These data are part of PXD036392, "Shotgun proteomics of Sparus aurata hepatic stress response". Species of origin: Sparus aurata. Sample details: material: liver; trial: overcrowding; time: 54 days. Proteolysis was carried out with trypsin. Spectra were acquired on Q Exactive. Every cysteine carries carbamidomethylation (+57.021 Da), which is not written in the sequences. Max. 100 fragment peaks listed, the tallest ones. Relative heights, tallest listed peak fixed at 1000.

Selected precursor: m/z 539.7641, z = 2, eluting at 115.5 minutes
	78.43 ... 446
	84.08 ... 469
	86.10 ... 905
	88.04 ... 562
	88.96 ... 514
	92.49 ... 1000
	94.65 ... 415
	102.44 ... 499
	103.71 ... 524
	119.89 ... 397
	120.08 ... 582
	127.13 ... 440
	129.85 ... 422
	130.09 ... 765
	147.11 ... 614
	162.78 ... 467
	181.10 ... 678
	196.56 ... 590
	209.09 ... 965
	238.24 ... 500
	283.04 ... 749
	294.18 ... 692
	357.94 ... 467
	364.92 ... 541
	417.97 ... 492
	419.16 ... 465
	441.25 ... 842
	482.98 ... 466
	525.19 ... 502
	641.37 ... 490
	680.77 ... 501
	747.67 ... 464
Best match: [Gln->pyro-Glu]-QPDNSLFFK 99%
Modifications: cyclisation to pyroglutamate on the N-terminus
Elemental formula: C51H71N11O15
Calculated mass: 1077.5131 Da
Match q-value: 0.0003
From protein: 1,4-alpha-glucan branching enzyme (GBE1, A0A671V463)
Residues: 66-74
Protein's organism: Sparus aurata
Fragment matches:
m/z 209.09: b2
m/z 86.10: Imm-L/I
m/z 441.25: y3
m/z 130.09: y1-17
m/z 294.18: y2
m/z 181.10: a2
m/z 147.11: y1
m/z 120.08: Imm-F
m/z 88.04: Imm-D
m/z 525.19: b5
m/z 641.37: y5
m/z 84.08: Imm-K-17